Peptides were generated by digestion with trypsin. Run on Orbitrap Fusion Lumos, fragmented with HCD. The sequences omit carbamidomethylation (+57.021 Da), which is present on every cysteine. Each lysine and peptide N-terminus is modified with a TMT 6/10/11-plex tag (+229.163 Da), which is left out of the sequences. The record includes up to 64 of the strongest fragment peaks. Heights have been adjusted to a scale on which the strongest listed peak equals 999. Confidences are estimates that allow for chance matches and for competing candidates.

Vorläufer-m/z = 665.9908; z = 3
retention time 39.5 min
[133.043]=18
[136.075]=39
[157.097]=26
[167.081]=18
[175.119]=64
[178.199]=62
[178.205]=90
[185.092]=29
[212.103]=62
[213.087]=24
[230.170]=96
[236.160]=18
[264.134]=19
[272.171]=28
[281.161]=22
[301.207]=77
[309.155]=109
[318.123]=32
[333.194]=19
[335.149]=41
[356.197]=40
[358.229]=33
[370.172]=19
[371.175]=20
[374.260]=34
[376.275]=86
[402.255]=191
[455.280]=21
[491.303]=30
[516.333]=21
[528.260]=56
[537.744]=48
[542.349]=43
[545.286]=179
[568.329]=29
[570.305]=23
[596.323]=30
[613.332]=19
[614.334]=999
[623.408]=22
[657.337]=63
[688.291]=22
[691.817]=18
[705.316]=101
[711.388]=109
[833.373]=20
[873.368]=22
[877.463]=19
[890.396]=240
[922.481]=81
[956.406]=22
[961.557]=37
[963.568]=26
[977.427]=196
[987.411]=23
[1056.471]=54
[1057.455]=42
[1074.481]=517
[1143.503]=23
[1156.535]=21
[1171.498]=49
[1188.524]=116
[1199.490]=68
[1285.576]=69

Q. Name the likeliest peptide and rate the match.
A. {"ATPDPPNPSGQCPICR": 0.99}

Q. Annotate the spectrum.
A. 133.043 immonium C(cam), 157.097 internal PS-28, 167.081 internal PS-18, 175.119 y1, 185.092 internal PS, 212.103 internal PN, 213.087 internal PD, 230.170 intact tag, 301.207 b1, 309.155 internal PPN, 318.123 y2-17, 335.149 y2, 370.172 internal PSGQ, 371.175 internal CPI, 374.260 a2, 402.255 b2, 528.260 y4-17, 537.744 y9(2+), 545.286 y4, 596.323 b4-18, 614.334 b4, 688.291 y5-17, 691.817 y12(2+), 705.316 y5, 711.388 b5, 833.373 y6, 873.368 y7-17, 890.396 y7, 922.481 b7, 977.427 y8, 1056.471 y9-18, 1057.455 y9-17, 1074.481 y9, 1171.498 y10-17, 1188.524 y10, 1285.576 y11

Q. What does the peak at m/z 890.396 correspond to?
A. What appears at m/z 890.396 is y7, namely the last 7 residues (GQCPICR), charge 1+.

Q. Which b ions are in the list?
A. b1, b2, b4, b5 and b7.

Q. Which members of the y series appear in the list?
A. y1, y2, y4, y5, y6, y7, y8, y9, y10, y11 and y12.

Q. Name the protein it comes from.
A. Large ribosomal subunit protein mL66 (Mrps18a, Q99N85), residues 59 to 74.